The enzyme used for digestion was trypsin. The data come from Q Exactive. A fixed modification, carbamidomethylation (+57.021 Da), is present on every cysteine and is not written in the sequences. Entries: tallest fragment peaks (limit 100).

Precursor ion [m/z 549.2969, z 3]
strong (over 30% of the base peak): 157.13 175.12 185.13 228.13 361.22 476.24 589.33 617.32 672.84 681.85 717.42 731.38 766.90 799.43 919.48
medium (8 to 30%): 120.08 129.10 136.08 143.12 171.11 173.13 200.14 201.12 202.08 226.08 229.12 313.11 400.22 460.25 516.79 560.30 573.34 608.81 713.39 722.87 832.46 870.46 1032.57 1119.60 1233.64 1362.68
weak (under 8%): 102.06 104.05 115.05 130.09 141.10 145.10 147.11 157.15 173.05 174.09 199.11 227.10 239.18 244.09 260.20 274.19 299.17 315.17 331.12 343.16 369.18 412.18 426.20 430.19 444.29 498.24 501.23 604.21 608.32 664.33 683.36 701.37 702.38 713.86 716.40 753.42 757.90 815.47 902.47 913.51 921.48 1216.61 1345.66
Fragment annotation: 175.12 -> y1, 274.19 -> y2, 361.22 -> y3, 476.24 -> y4, 589.33 -> y5, 717.42 -> y6, 832.46 -> y7, 919.48 -> y8, 460.25 -> y8 2+, 1032.57 -> y9, 516.79 -> y9 2+, 1119.60 -> y10, 560.30 -> y10 2+, 1233.64 -> y11, 617.32 -> y11 2+, 1362.68 -> y12, 681.85 -> y12 2+, 731.38 -> y13 2+, 766.90 -> y14 2+, 185.13 -> b2, 1216.61 -> y11-NH3, 608.32 -> y11-H2O 2+, 608.81 -> y11-NH3 2+, 1345.66 -> y12-NH3, 672.84 -> y12-H2O 2+, 722.87 -> y13-NH3 2+, 757.90 -> y14-H2O 2+, 157.13 -> a2, 143.12 -> int AV-CO, 171.11 -> int AV, 173.13 -> int SL-CO, 174.09 -> int NS-CO, 201.12 -> int SL, 202.08 -> int NS, 226.08 -> int EN-H2O, 229.12 -> int VE, 244.09 -> int EN, 313.11 -> int ENS-H2O, 315.17 -> int NSL, 331.12 -> int ENS, 343.16 -> int VEN, 430.19 -> int VENS, 102.06 -> imm. E
Possible identities:
- IAVENSLSDKLDSVR	0.99
Mods: none | Chemical formula: C69H120N20O26 | Calculated monoisotopic mass: 1644.8683 Da | Error: +0.4 ppm | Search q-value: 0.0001